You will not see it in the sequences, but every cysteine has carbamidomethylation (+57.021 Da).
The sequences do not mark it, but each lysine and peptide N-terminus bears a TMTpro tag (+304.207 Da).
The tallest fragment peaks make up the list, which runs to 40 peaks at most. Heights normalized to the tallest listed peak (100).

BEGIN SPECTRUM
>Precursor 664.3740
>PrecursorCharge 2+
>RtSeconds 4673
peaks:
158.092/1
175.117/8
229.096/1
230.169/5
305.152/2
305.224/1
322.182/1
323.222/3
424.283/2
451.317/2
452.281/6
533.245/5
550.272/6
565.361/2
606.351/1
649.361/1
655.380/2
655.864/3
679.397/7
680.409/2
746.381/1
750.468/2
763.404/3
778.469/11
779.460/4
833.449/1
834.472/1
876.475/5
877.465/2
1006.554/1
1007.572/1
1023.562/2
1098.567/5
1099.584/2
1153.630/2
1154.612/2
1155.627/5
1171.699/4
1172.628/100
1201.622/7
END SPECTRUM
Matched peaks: 158.092 is y1-NH3; 175.117 is y1; 305.152 is y2-NH3; 322.182 is y2; 424.283 is a1; 452.281 is b1; 533.245 is y4-NH3; 550.272 is y4; 565.361 is b2; 649.361 is y5; 655.380 is precursor-H2O 2+; 655.864 is precursor-NH3 2+; 679.397 is b3; 763.404 is y6; 778.469 is b4; 876.475 is y7; 1006.554 is b6; 1153.630 is b7
Ranking:
#1 FLNVPMFR (prob. 99%)
Mods: only the fixed ones
Theoretical neutral mass: 1326.7443 Da
Precursor mass error: -8.2 ppm
Backbone bonds with an ion: 6 of 7
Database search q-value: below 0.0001
Precursor neutral mass: 1326.733 Da
Stretches of unproven order: P5-M6

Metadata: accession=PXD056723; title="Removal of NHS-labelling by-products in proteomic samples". Organisms in this study: Homo sapiens and Bos taurus. The enzyme used for digestion was trypsin. The measurements used Orbitrap Ascend as the mass spectrometer and HCD for fragmentation.